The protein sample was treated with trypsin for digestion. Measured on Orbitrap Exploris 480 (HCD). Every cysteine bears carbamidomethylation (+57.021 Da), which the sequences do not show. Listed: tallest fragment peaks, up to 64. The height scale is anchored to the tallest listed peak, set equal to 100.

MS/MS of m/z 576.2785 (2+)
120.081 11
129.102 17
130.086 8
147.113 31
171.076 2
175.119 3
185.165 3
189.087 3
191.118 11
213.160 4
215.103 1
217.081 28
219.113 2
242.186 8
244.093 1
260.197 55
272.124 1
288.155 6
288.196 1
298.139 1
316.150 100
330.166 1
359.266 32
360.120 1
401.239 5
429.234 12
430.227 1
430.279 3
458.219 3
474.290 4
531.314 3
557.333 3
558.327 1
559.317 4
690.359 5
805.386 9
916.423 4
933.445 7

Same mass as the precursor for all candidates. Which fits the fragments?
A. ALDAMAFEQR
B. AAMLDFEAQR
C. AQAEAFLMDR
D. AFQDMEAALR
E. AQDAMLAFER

D

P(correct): 99%
Identified fragments:
120.08,immonium F
175.12,y1
191.12,a2
219.11,b2
430.28,y4
458.22,y8-H2O²⁺
559.32,y5
690.36,y6
805.39,y7
916.42,y8-NH3
933.45,y8